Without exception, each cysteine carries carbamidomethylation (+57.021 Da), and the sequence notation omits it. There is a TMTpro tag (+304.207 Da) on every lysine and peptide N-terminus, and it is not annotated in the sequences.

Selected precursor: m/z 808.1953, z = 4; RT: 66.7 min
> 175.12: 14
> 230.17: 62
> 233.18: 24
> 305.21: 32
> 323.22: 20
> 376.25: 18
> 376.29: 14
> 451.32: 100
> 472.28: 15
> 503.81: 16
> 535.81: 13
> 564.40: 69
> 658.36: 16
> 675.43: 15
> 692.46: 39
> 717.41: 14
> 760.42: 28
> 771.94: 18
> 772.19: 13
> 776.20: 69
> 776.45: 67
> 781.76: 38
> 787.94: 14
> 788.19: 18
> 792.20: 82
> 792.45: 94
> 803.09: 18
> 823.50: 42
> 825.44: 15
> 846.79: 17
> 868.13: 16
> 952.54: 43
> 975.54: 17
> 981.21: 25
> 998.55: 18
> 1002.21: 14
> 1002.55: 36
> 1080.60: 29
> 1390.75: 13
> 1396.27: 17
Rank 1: AM(+15.99)KDEEKM(+15.99)ELQEMQLK
ID confidence: 50%
Lower-ranked matches: AM(+15.99)KDEEKM(+15.99)EIQEMQLK, 50%
Precursor neutral mass: 3228.752 Da
Assignments (best match):
- 451.32: y1
- 564.40: y2
- 692.46: y3
- 823.50: y4
- 952.54: y5
- 1080.60: y6
- 376.25: b1
- 535.81: b4++
- 803.09: b12+++
- 675.43: y3-NH3
- 792.20: parent-CH4SO++++
- 305.21: intact tag
- 792.45: parent-CH4SO++++ isotope

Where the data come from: The sample material stems from Homo sapiens. Proteins were subjected to digestion with trypsin. The measurements used Orbitrap Exploris 480 as the mass spectrometer and HCD for fragmentation.